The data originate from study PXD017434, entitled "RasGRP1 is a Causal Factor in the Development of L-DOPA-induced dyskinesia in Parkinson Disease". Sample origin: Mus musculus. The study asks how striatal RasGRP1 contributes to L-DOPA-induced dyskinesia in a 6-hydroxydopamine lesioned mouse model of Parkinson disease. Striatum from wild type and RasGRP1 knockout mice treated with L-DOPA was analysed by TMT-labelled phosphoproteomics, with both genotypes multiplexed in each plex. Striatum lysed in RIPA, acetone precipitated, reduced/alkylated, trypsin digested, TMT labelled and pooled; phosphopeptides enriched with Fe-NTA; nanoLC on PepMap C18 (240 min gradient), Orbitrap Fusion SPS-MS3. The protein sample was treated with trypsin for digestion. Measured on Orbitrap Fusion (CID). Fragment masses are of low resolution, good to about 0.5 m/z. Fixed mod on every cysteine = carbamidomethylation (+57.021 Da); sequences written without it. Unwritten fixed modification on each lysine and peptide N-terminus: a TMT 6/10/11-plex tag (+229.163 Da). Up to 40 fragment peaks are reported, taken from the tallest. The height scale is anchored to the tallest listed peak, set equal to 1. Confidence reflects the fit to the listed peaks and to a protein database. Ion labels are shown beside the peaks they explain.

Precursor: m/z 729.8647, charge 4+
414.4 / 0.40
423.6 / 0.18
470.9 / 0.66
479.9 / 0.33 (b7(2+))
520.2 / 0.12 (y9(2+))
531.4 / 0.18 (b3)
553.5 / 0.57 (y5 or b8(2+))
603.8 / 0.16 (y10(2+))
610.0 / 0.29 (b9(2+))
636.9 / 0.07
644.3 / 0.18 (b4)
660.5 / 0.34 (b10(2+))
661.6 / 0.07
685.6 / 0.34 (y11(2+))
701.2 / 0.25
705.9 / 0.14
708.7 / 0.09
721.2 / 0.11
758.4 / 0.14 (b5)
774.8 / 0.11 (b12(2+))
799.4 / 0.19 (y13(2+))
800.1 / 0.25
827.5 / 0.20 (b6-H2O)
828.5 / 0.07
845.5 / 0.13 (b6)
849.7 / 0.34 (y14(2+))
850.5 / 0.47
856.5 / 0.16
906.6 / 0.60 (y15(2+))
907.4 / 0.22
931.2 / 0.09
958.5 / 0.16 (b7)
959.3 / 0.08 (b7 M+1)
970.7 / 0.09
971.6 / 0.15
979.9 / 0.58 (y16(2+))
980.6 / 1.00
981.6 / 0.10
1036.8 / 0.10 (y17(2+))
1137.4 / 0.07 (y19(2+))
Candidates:
1) STLINSLFLTDLYS[Phospho]PEYPGPSHR (0.55)
2) STLINSLFLTDLY[Phospho]SPEYPGPSHR (0.25)
3) STLINSLFLTDLYSPEY[Phospho]PGPSHR (0.10)
4) STLINSLFLTDLYSPEYPGPS[Phospho]HR (0.05)
Protein's organism: Mus musculus
Neutral mass: 2915.430 Da